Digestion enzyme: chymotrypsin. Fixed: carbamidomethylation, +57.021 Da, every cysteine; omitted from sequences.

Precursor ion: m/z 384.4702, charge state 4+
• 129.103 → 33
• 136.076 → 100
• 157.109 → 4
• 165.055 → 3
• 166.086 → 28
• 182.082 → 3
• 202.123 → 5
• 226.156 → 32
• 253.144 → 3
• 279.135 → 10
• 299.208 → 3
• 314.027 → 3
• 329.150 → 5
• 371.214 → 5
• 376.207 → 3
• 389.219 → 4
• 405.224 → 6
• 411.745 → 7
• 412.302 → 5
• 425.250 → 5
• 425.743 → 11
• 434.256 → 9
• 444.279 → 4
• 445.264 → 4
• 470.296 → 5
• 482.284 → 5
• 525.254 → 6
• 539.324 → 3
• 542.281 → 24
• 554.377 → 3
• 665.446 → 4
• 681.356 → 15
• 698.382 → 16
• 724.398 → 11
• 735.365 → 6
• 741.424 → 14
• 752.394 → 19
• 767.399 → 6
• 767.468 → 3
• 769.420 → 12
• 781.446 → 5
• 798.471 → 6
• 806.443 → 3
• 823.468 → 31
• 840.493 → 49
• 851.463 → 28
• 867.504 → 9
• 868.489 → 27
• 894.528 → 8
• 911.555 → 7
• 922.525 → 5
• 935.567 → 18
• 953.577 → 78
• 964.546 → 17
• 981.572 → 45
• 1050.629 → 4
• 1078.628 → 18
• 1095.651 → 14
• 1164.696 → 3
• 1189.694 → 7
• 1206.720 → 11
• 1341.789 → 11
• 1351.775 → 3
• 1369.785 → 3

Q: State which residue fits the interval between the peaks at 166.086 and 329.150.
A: The gap amounts to 163.064; the matching residue is tyrosine (Y) at residue mass 163.063.

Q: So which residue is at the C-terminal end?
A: That is phenylalanine (F).

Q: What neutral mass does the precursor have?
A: Using (m/z − 1.00728) × 4, the mass is 1533.852 Da.

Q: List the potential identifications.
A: RRNDRAVLPKYF
Estimated confidence: 0.99

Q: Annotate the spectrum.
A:
m/z 136.076: imm. Y
m/z 953.577: a8
m/z 840.493: a7
m/z 981.572: b8
m/z 226.156: int. PK
m/z 166.086: y1
m/z 851.463: b7-NH3
m/z 868.489: b7
m/z 542.281: b4
m/z 752.394: b6-NH3
m/z 1078.628: b9
m/z 964.546: b8-NH3
m/z 698.382: b5
m/z 681.356: b5-NH3
m/z 741.424: a6
m/z 769.420: b6
m/z 425.743: b7-H2O²⁺
m/z 1341.789: a11
m/z 1206.720: b10
m/z 1189.694: b10-NH3
m/z 525.254: b4-NH3
m/z 482.284: b8-H2O²⁺
m/z 329.150: y2
m/z 1050.629: a9
m/z 157.109: b2²⁺
m/z 389.219: int. PKY
m/z 376.207: b6-H2O²⁺
m/z 1369.785: b11
m/z 1351.775: b11-H2O